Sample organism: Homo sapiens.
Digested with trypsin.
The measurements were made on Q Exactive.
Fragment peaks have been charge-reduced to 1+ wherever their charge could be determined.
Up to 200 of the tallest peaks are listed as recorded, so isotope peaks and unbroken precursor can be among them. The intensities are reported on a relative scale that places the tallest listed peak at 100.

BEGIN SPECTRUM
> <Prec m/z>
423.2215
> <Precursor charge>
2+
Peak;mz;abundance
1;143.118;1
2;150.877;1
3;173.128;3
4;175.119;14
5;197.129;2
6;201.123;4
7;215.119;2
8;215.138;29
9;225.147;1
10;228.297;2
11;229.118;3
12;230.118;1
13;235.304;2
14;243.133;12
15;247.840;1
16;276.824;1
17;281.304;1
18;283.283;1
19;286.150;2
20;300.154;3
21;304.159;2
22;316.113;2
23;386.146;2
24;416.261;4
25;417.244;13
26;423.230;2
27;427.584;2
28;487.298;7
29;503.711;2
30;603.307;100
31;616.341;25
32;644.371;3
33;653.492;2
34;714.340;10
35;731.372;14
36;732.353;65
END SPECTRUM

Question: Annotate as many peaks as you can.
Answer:
603.307	y5
732.353	y6
215.138	a2
175.119	y1
417.244	y3
243.133	b2
714.340	y6-H2O
300.154	b3
304.159	y2
286.150	y2-H2O
316.113	internal EGE

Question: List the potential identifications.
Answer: LEGELER [99%]

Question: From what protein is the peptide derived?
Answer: Tropomyosin beta chain (TPM2, P07951), residues 172 to 178; it is shared, with other genes numbering 1.

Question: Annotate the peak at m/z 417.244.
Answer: m/z 417.244 is identified as y3, representing the last 3 residues (LER), charge 1+.

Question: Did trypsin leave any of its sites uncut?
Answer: No missed sites.

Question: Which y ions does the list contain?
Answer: y1, y2, y3, y5 and y6.